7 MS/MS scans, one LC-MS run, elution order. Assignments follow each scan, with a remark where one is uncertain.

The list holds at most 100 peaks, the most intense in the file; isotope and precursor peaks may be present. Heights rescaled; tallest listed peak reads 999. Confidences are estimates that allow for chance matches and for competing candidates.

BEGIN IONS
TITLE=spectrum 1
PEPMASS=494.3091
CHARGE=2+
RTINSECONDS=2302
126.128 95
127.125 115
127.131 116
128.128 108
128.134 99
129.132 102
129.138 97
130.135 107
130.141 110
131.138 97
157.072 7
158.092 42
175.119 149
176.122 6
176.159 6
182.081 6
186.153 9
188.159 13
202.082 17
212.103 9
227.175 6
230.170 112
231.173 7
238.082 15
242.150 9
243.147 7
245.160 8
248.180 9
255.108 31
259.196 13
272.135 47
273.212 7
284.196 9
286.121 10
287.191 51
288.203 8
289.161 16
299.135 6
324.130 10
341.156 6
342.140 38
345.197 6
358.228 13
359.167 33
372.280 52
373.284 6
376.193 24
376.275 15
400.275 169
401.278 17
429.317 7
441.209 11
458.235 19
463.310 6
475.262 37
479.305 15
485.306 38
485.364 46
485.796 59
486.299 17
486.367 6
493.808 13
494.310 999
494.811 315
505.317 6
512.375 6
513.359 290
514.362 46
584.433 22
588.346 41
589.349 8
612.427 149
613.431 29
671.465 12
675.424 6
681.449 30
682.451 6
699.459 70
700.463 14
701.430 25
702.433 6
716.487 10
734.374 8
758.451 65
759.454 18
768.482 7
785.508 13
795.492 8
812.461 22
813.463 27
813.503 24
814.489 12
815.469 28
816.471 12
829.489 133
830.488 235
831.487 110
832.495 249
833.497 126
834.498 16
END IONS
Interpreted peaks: [(175.12, "y1 +R"), (289.16, "y2 +N"), (376.19, "y3 +S"), (475.26, "y4 +V"), (588.35, "y5 +I"), (701.43, "y6 +L"), (287.19, "b1 +[TMT6plex]-G"), (400.28, "b2 +L"), (513.36, "b3 +I"), (612.43, "b4 +V"), (699.46, "b5 +S"), (813.50, "b6 +N"), (158.09, "y1-17"), (272.14, "y2-17"), (359.17, "y3-17"), (458.24, "y4-17"), (681.45, "b5-18"), (795.49, "b6-18"), (259.20, "a1"), (372.28, "a2"), (485.36, "a3"), (584.43, "a4"), (671.47, "a5"), (785.51, "a6"), (485.31, "parent-18^2"), (485.80, "parent-17^2"), (494.31, "parent^2"), (202.08, "internal-SN"), (227.18, "internal-LI"), (230.17, "intact tag"), (126.13, "reporter"), (127.13, "reporter"), (127.13, "reporter"), (128.13, "reporter"), (128.13, "reporter"), (129.13, "reporter"), (129.14, "reporter"), (130.14, "reporter"), (130.14, "reporter"), (131.14, "reporter"), (176.12, "y1 iso1"), (231.17, "intact tag iso1"), (373.28, "a2 iso1"), (401.28, "b2 iso1"), (486.30, "parent-17^2 iso1"), (486.37, "a3 iso1"), (494.81, "parent^2 iso1"), (514.36, "b3 iso1"), (589.35, "y5 iso1"), (613.43, "b4 iso1"), (682.45, "b5-18 iso1"), (700.46, "b5 iso1"), (702.43, "y6 iso1")]
Proposed sequence: [TMT6plex]-GLIVSNR (85%); or [TMT6plex]-GILVSNR (10%)
Mass alone cannot separate the I and L versions.
Molecular formula: C40[13C]4H79N12[15N]O12 | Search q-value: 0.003 | Measured neutral mass: 986.604 Da

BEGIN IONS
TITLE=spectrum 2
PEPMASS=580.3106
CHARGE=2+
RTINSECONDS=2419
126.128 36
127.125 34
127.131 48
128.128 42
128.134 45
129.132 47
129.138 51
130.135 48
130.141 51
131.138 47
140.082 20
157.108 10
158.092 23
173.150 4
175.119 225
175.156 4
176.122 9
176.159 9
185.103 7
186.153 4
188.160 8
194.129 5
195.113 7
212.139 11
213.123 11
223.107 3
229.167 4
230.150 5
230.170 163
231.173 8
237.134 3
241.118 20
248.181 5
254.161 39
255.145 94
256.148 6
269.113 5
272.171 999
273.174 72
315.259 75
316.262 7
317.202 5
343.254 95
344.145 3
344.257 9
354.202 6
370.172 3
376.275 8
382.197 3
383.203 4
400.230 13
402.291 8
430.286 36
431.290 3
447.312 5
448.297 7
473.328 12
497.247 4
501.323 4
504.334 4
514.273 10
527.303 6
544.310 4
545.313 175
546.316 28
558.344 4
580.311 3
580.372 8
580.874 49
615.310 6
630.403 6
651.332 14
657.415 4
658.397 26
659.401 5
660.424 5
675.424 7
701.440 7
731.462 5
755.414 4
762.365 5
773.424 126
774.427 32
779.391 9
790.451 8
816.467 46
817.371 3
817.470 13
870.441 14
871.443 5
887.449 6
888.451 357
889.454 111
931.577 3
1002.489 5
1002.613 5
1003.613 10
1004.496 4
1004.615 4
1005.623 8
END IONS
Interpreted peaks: [(175.12, "y1 +R"), (272.17, "y2 +P"), (615.31, "y5 +LDD"), (817.37, "y7 +SD"), (343.25, "b1 +[TMT6plex]-I"), (430.29, "b2 +S"), (545.31, "b3 +D"), (658.40, "b4 +L"), (773.42, "b5 +D"), (888.45, "b6 +D"), (157.11, "y1-18"), (158.09, "y1-17"), (254.16, "y2-18"), (255.15, "y2-17"), (370.17, "y3-17"), (527.30, "b3-18"), (755.41, "b5-18"), (870.44, "b6-18"), (315.26, "a1"), (402.29, "a2"), (630.40, "a4"), (580.31, "parent^2"), (344.15, "internal-DLD"), (230.17, "intact tag"), (126.13, "reporter"), (127.13, "reporter"), (127.13, "reporter"), (128.13, "reporter"), (128.13, "reporter"), (129.13, "reporter"), (129.14, "reporter"), (130.14, "reporter"), (130.14, "reporter"), (131.14, "reporter"), (176.12, "y1 iso1"), (231.17, "intact tag iso1"), (256.15, "y2-17 iso1"), (273.17, "y2 iso1"), (316.26, "a1 iso1"), (344.26, "b1 iso1"), (431.29, "b2 iso1"), (546.32, "b3 iso1"), (659.40, "b4 iso1"), (774.43, "b5 iso1"), (871.44, "b6-18 iso1"), (889.45, "b6 iso1")]
Proposed sequence: [TMT6plex]-ISDLDDPR (98%)
Molecular formula: C46[13C]4H83N12[15N]O18 | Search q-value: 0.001 | Measured neutral mass: 1158.607 Da

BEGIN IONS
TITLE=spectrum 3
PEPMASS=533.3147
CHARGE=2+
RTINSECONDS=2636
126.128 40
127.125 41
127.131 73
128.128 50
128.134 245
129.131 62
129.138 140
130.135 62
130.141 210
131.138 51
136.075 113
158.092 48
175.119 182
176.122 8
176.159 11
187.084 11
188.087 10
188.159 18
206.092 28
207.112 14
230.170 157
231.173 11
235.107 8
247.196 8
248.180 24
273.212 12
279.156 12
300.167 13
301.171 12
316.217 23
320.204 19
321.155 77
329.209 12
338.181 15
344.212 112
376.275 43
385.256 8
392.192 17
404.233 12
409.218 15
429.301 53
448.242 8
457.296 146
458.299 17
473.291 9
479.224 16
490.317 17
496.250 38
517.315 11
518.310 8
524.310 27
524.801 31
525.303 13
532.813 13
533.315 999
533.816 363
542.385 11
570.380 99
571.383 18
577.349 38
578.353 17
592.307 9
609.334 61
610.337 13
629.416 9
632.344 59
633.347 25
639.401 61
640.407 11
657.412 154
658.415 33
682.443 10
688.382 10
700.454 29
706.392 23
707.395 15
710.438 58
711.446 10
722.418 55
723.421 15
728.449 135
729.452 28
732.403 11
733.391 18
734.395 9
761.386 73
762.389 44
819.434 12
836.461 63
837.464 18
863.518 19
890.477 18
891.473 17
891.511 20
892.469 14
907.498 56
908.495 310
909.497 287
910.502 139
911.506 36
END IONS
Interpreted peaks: [(175.12, "y1 +R"), (338.18, "y2 +Y"), (409.22, "y3 +A"), (496.25, "y4 +S"), (609.33, "y5 +I"), (457.30, "b2 +[TMT6plex]-QV"), (570.38, "b3 +I"), (657.41, "b4 +S"), (728.45, "b5 +A"), (891.51, "b6 +Y"), (158.09, "y1-17"), (321.16, "y2-17"), (392.19, "y3-17"), (479.22, "y4-17"), (592.31, "y5-17"), (639.40, "b4-18"), (710.44, "b5-18"), (429.30, "a2"), (542.39, "a3"), (629.42, "a4"), (700.45, "a5"), (863.52, "a6"), (524.31, "parent-18^2"), (524.80, "parent-17^2"), (533.32, "parent^2"), (207.11, "internal-AY-28"), (235.11, "internal-AY"), (136.08, "Y immonium"), (230.17, "intact tag"), (126.13, "reporter"), (127.13, "reporter"), (127.13, "reporter"), (128.13, "reporter"), (128.13, "reporter"), (129.13, "reporter"), (129.14, "reporter"), (130.14, "reporter"), (130.14, "reporter"), (131.14, "reporter"), (176.12, "y1 iso1"), (231.17, "intact tag iso1"), (458.30, "b2 iso1"), (525.30, "parent-17^2 iso1"), (533.82, "parent^2 iso1"), (571.38, "b3 iso1"), (610.34, "y5 iso1"), (640.41, "b4-18 iso1"), (658.42, "b4 iso1"), (711.45, "b5-18 iso1"), (729.45, "b5 iso1")]
Proposed sequence: [TMT6plex]-QVISAYR (80%)
Measured neutral mass: 1064.615 Da

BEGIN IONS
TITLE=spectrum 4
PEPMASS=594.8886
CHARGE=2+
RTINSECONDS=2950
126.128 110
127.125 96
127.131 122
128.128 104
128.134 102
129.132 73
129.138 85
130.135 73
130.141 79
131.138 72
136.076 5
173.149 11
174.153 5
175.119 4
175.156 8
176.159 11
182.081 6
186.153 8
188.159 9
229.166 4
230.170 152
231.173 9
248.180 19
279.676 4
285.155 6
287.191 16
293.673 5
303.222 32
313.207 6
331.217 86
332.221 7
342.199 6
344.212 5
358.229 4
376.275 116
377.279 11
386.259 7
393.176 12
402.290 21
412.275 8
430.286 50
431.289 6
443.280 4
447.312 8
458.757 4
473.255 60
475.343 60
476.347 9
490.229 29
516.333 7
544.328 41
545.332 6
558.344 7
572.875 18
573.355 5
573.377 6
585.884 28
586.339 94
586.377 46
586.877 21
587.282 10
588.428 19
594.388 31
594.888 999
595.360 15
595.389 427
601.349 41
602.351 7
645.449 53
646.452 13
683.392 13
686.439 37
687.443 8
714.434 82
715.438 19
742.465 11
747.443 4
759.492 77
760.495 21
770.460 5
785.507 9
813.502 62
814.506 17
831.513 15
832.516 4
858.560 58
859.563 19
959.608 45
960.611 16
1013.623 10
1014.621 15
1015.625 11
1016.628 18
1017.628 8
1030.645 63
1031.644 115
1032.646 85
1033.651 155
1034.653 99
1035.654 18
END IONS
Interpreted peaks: [(376.28, "y1 +K[TMT6plex]"), (475.34, "y2 +V"), (588.43, "y3 +L"), (645.45, "y4 +G"), (759.49, "y5 +N"), (858.56, "y6 +V"), (331.22, "b1 +[TMT6plex]-T"), (430.29, "b2 +V"), (544.33, "b3 +N"), (601.35, "b4 +G"), (714.43, "b5 +L"), (813.50, "b6 +V"), (742.47, "y5-17"), (412.28, "b2-18"), (303.22, "a1"), (402.29, "a2"), (516.33, "a3"), (573.36, "a4"), (686.44, "a5"), (785.51, "a6"), (585.88, "parent-18^2"), (586.38, "parent-17^2"), (594.89, "parent^2"), (285.16, "internal-NGL"), (230.17, "intact tag"), (126.13, "reporter"), (127.13, "reporter"), (127.13, "reporter"), (128.13, "reporter"), (128.13, "reporter"), (129.13, "reporter"), (129.14, "reporter"), (130.14, "reporter"), (130.14, "reporter"), (131.14, "reporter"), (231.17, "intact tag iso1"), (332.22, "b1 iso1"), (377.28, "y1 iso1"), (431.29, "b2 iso1"), (476.35, "y2 iso1"), (545.33, "b3 iso1"), (586.88, "parent-17^2 iso1"), (595.39, "parent^2 iso1"), (602.35, "b4 iso1"), (646.45, "y4 iso1"), (687.44, "a5 iso1"), (715.44, "b5 iso1"), (760.50, "y5 iso1"), (814.51, "b6 iso1"), (859.56, "y6 iso1")]
Proposed sequence: [TMT6plex]-TVNGLVK[TMT6plex] (95%)
Molecular formula: C48[13C]8H99N11[15N]2O14 | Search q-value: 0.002 | From protein: Bloated, isoform D (blo, B7YZT7) | Measured neutral mass: 1187.763 Da

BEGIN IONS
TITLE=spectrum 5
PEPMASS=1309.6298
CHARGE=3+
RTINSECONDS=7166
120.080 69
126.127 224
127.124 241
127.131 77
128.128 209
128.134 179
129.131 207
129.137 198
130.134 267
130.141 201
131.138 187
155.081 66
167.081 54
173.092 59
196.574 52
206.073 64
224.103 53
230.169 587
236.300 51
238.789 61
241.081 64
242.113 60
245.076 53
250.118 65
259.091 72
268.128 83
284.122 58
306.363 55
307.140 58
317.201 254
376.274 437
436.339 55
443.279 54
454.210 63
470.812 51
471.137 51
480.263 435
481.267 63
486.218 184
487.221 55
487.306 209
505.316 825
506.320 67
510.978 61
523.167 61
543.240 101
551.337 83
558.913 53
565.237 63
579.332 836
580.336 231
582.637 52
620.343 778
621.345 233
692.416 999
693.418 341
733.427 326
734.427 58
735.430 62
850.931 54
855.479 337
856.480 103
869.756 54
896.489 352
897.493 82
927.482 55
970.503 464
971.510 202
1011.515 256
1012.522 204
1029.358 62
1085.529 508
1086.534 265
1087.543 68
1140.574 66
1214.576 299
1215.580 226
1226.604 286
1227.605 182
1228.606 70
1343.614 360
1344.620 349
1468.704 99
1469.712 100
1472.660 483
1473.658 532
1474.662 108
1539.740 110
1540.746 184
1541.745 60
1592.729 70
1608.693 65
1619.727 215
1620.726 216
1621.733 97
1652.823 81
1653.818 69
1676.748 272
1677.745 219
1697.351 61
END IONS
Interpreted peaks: [(376.27, "y1 +K[TMT6plex]"), (505.32, "y2 +E"), (620.34, "y3 +D"), (733.43, "y4 +I"), (896.49, "y5 +Y"), (1011.52, "y6 +D"), (1226.60, "y8 +SQ"), (1468.70, "y10 +NQ"), (1539.74, "y11 +A"), (1652.82, "y12 +I"), (317.20, "b1 +[TMT6plex]-S"), (480.26, "b2 +Y"), (579.33, "b3 +V"), (692.42, "b4 +I"), (855.48, "b5 +Y"), (970.50, "b6 +D"), (1085.53, "b7 +D"), (1214.58, "b8 +E"), (1343.61, "b9 +E"), (1472.66, "b10 +E"), (1619.73, "b11 +F"), (1676.75, "b12 +G"), (487.31, "y2-18"), (551.34, "a3"), (155.08, "internal-GP"), (173.09, "internal-TA"), (224.10, "internal-GPS-18"), (241.08, "internal-EE-18"), (242.11, "internal-GPS"), (245.08, "internal-DE"), (259.09, "internal-EE"), (486.22, "internal-PSTAE"), (523.17, "internal-YDDE"), (120.08, "F immonium"), (230.17, "intact tag"), (126.13, "reporter"), (127.12, "reporter"), (127.13, "reporter"), (128.13, "reporter"), (128.13, "reporter"), (129.13, "reporter"), (129.14, "reporter"), (130.13, "reporter"), (130.14, "reporter"), (131.14, "reporter"), (481.27, "b2 iso1"), (487.22, "internal-PSTAE iso1"), (506.32, "y2 iso1"), (580.34, "b3 iso1"), (621.35, "y3 iso1"), (693.42, "b4 iso1"), (734.43, "y4 iso1"), (856.48, "b5 iso1"), (897.49, "y5 iso1"), (971.51, "b6 iso1"), (1012.52, "y6 iso1"), (1086.53, "b7 iso1"), (1087.54, "b7 iso2"), (1215.58, "b8 iso1"), (1227.61, "y8 iso1"), (1228.61, "y8 iso2"), (1344.62, "b9 iso1"), (1469.71, "y10 iso1"), (1473.66, "b10 iso1"), (1474.66, "b10 iso2"), (1540.75, "y11 iso1"), (1541.75, "y11 iso2"), (1620.73, "b11 iso1"), (1621.73, "b11 iso2"), (1653.82, "y12 iso1"), (1677.75, "b12 iso1")]
Proposed sequence: [TMT6plex]-SYVIYDDEEEFGPSTAEIIANQSQDYIDEK[TMT6plex] (99%)
Molecular formula: C168[13C]8H262N36[15N]2O63 | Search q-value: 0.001 | From protein: Muscle-specific protein 300 kDa, isoform I (Msp300, M9MRD6) | Measured neutral mass: 3925.868 Da

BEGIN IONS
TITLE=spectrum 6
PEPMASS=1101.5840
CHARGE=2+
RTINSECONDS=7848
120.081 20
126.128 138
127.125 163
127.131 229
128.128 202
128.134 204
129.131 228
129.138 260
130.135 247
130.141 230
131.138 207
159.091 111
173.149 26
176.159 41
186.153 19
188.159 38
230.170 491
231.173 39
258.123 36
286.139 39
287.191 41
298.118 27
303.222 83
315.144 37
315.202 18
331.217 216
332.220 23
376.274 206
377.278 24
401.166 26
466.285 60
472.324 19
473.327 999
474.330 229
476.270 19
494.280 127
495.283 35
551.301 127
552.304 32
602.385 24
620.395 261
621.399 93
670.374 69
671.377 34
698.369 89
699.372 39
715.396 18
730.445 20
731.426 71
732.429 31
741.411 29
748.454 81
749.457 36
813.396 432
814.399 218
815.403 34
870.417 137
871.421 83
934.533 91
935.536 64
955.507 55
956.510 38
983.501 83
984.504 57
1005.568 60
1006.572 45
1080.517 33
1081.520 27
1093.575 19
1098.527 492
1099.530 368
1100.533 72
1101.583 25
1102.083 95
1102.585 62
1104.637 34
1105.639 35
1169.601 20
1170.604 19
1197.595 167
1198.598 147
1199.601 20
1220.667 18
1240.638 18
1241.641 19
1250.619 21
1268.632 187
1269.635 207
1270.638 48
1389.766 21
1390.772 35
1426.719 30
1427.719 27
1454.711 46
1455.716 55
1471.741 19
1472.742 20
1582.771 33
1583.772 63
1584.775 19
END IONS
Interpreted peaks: [(376.27, "y1 +K[TMT6plex]"), (473.33, "y2 +P"), (620.40, "y3 +F"), (748.45, "y4 +Q"), (934.53, "y5 +W"), (1005.57, "y6 +A"), (1104.64, "y7 +V"), (1389.77, "y10 +GLD"), (331.22, "b1 +[TMT6plex]-T"), (494.28, "b2 +Y"), (551.30, "b3 +G"), (698.37, "b4 +F"), (813.40, "b5 +D"), (870.42, "b6 +G"), (983.50, "b7 +L"), (1098.53, "b8 +D"), (1197.60, "b9 +V"), (1268.63, "b10 +A"), (1454.71, "b11 +W"), (1582.77, "b12 +Q"), (602.39, "y3-18"), (730.45, "y4-18"), (731.43, "y4-17"), (476.27, "b2-18"), (1080.52, "b8-18"), (1250.62, "b10-18"), (303.22, "a1"), (466.29, "a2"), (670.37, "a4"), (955.51, "a7"), (1169.60, "a9"), (1240.64, "a10"), (1426.72, "a11"), (1101.58, "parent^2"), (258.12, "internal-AW"), (286.14, "internal-DGL"), (315.14, "internal-WQ"), (401.17, "internal-DGLD"), (120.08, "F immonium"), (159.09, "W immonium"), (230.17, "intact tag"), (126.13, "reporter"), (127.13, "reporter"), (127.13, "reporter"), (128.13, "reporter"), (128.13, "reporter"), (129.13, "reporter"), (129.14, "reporter"), (130.14, "reporter"), (130.14, "reporter"), (131.14, "reporter"), (231.17, "intact tag iso1"), (332.22, "b1 iso1"), (377.28, "y1 iso1"), (474.33, "y2 iso1"), (495.28, "b2 iso1"), (552.30, "b3 iso1"), (621.40, "y3 iso1"), (671.38, "a4 iso1"), (699.37, "b4 iso1"), (732.43, "y4-17 iso1"), (749.46, "y4 iso1"), (814.40, "b5 iso1"), (815.40, "b5 iso2"), (871.42, "b6 iso1"), (935.54, "y5 iso1"), (956.51, "a7 iso1"), (984.50, "b7 iso1"), (1006.57, "y6 iso1"), (1081.52, "b8-18 iso1"), (1099.53, "b8 iso1"), (1100.53, "b8 iso2"), (1105.64, "y7 iso1"), (1170.60, "a9 iso1"), (1198.60, "b9 iso1"), (1199.60, "b9 iso2"), (1241.64, "a10 iso1"), (1269.64, "b10 iso1"), (1270.64, "b10 iso2"), (1390.77, "y10 iso1"), (1427.72, "a11 iso1"), (1455.72, "b11 iso1"), (1583.77, "b12 iso1"), (1584.78, "b12 iso2")]
Proposed sequence: [TMT6plex]-TYGFDGLDVAWQFPK[TMT6plex] (99%)
Molecular formula: C100[13C]8H154N20[15N]2O27 | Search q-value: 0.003 | From protein: Imaginal disk growth factor 6 (Idgf6, Q23997) | Measured neutral mass: 2201.153 Da

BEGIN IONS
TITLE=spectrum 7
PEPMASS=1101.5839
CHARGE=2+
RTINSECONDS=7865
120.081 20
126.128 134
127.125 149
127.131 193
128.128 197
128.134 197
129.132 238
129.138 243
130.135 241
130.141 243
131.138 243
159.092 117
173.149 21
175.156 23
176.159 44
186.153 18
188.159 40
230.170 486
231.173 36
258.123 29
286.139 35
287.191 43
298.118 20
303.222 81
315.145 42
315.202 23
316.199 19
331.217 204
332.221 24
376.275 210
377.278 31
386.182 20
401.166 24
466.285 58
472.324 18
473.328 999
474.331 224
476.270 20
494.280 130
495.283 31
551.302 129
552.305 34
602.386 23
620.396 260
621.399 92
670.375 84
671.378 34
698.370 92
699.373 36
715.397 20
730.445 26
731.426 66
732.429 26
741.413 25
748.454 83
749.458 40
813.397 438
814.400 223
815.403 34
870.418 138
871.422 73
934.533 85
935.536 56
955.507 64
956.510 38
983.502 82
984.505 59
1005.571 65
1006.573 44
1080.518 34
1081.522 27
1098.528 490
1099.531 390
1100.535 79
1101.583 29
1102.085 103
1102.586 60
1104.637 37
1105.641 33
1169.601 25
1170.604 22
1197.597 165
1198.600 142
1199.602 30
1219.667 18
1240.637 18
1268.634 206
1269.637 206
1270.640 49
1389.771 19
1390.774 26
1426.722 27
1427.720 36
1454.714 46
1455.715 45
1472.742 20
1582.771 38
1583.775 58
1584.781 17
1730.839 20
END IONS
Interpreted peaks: [(376.28, "y1 +K[TMT6plex]"), (473.33, "y2 +P"), (620.40, "y3 +F"), (748.45, "y4 +Q"), (934.53, "y5 +W"), (1005.57, "y6 +A"), (1104.64, "y7 +V"), (1219.67, "y8 +D"), (1389.77, "y10 +GL"), (331.22, "b1 +[TMT6plex]-T"), (494.28, "b2 +Y"), (551.30, "b3 +G"), (698.37, "b4 +F"), (813.40, "b5 +D"), (870.42, "b6 +G"), (983.50, "b7 +L"), (1098.53, "b8 +D"), (1197.60, "b9 +V"), (1268.63, "b10 +A"), (1454.71, "b11 +W"), (1582.77, "b12 +Q"), (602.39, "y3-18"), (730.45, "y4-18"), (731.43, "y4-17"), (476.27, "b2-18"), (1080.52, "b8-18"), (303.22, "a1"), (466.29, "a2"), (670.38, "a4"), (955.51, "a7"), (1169.60, "a9"), (1240.64, "a10"), (1426.72, "a11"), (1101.58, "parent^2"), (258.12, "internal-AW"), (286.14, "internal-DGL"), (315.15, "internal-WQ"), (386.18, "internal-AWQ"), (401.17, "internal-DGLD"), (120.08, "F immonium"), (159.09, "W immonium"), (230.17, "intact tag"), (126.13, "reporter"), (127.13, "reporter"), (127.13, "reporter"), (128.13, "reporter"), (128.13, "reporter"), (129.13, "reporter"), (129.14, "reporter"), (130.14, "reporter"), (130.14, "reporter"), (131.14, "reporter"), (231.17, "intact tag iso1"), (332.22, "b1 iso1"), (377.28, "y1 iso1"), (474.33, "y2 iso1"), (495.28, "b2 iso1"), (552.31, "b3 iso1"), (621.40, "y3 iso1"), (671.38, "a4 iso1"), (699.37, "b4 iso1"), (732.43, "y4-17 iso1"), (749.46, "y4 iso1"), (814.40, "b5 iso1"), (815.40, "b5 iso2"), (871.42, "b6 iso1"), (935.54, "y5 iso1"), (956.51, "a7 iso1"), (984.51, "b7 iso1"), (1006.57, "y6 iso1"), (1081.52, "b8-18 iso1"), (1099.53, "b8 iso1"), (1100.54, "b8 iso2"), (1105.64, "y7 iso1"), (1170.60, "a9 iso1"), (1198.60, "b9 iso1"), (1199.60, "b9 iso2"), (1269.64, "b10 iso1"), (1270.64, "b10 iso2"), (1390.77, "y10 iso1"), (1427.72, "a11 iso1"), (1455.72, "b11 iso1"), (1583.78, "b12 iso1"), (1584.78, "b12 iso2")]
Proposed sequence: [TMT6plex]-TYGFDGLDVAWQFPK[TMT6plex] (99%)
Molecular formula: C100[13C]8H154N20[15N]2O27 | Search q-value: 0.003 | From protein: Imaginal disk growth factor 6 (Idgf6, Q23997) | Measured neutral mass: 2201.153 Da

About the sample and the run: The sample originates from Drosophila melanogaster. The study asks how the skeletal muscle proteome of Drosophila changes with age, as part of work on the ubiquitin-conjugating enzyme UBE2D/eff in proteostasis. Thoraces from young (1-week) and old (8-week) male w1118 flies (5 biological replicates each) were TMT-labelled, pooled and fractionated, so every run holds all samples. Conditions of this sample: run type: fraction series; strain: w1118; material: thorax (skeletal muscle), male; mixed conditions: age 1 week and 8 weeks; fraction: 2. Proteins were digested with trypsin. The fragmentation method was HCD, and the measurements were made on Orbitrap Fusion.